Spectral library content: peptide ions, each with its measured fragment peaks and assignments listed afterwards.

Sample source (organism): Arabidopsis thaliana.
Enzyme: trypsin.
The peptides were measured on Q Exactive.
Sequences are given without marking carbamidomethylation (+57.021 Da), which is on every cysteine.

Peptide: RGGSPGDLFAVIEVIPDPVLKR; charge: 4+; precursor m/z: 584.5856
342.217 [18]
398.238 [17]
412.753 [21] = y7^2
444.224 [7] = b9^2
469.297 [8] = y8^2
479.741 [9] = b10^2
512.250 [4]
539.356 [3]
545.307 [6]
555.299 [2]
574.347 [3] = y10-18^2
596.375 [5]
612.421 [51] = y5
616.349 [5]
627.285 [62] = b7
639.894 [6] = y11^2
689.433 [3] = y12^2
700.363 [2]
715.417 [3]
724.944 [4] = y13^2
727.446 [5] = y6
740.369 [58] = b8
763.099 [3]
792.507 [2]
798.476 [3] = y14^2
824.501 [100] = y7
830.443 [7]
844.419 [6]
859.447 [6] = a9
887.439 [13] = b9
930.482 [11] = a10
937.585 [15] = y8
943.526 [5]
958.476 [34] = b10
991.480 [4]
1029.547 [5] = a11
1036.656 [12] = y9
1057.546 [18] = b11
1165.695 [12] = y10
ID confidence: confident, 99%

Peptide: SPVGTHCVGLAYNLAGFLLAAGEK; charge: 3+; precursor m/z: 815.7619
404.217 [12] = y4
475.248 [18] = y5
490.757 [12]
496.761 [6]
504.751 [11] = b10^2
526.275 [5]
540.272 [17] = b11^2
558.252 [4]
588.332 [16] = y6
590.542 [4]
621.801 [6] = b12^2
665.334 [5]
678.826 [23] = b13^2
701.420 [12] = y7
735.364 [15] = b14^2
759.411 [7]
765.869 [5]
779.371 [18]
838.390 [8] = b8
878.437 [19]
895.417 [16] = b9
905.512 [81] = y9
976.545 [100] = y10
1008.496 [23] = b10
1079.531 [62] = b11
1089.631 [12] = y11
1203.668 [25] = y12
1242.609 [12] = b12
1356.639 [33] = b13
ID confidence: confident, 99%